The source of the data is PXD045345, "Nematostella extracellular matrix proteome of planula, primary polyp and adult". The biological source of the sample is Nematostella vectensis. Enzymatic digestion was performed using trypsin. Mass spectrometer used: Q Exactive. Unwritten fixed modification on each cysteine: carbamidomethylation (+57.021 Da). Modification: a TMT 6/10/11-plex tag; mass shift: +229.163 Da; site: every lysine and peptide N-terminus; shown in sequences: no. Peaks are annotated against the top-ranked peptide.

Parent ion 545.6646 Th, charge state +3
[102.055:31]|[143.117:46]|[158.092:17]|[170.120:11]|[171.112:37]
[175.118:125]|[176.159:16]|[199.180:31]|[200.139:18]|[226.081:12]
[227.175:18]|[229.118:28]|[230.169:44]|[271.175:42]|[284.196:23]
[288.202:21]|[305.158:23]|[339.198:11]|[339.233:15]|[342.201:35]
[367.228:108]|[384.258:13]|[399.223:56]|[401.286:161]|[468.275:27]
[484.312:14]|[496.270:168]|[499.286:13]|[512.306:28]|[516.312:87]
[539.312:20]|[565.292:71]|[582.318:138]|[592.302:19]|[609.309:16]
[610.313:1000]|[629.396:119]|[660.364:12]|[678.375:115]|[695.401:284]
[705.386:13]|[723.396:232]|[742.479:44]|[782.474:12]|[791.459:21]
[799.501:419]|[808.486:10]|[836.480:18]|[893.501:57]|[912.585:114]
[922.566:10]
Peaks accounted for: 102.06 immonium E, 143.12 IG-CO internal, 158.09 y1-NH3, 171.11 IG internal, 175.12 y1, 199.18 II-CO internal, 227.18 II internal, 229.12 LD internal, 230.17 cleaved tag, 271.18 y2-NH3, 284.20 IIG internal, 288.20 y2, 339.23 a1, 342.20 ILD internal, 367.23 b1, 384.26 y3-NH3, 399.22 GILD internal, 401.29 y3, 468.28 a2, 496.27 b2, 499.29 y4-NH3, 516.31 y4, 582.32 a3, 592.30 b3-H2O, 610.31 b3, 629.40 y5, 695.40 a4, 705.39 b4-H2O, 723.40 b4, 742.48 y6, 782.47 y7-NH3, 799.50 y7, 808.49 a5, 836.48 b5, 893.50 b6, 912.59 y8
Best hit: HENIIGILDIIR
Estimated confidence: almost certain
Not ruled out: none
Modified residues: only the fixed ones | Elemental formula: C71[13C]4H128N19[15N]O20 | Precursor error: +0.1 ppm | Cleavages seen: 11 of 11 | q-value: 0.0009 | Protein: Mitogen-activated protein kinase (NEMVEDRAFT_v1g116697, A7SFQ0) | Residues: 76-87 | Order taken from the database: none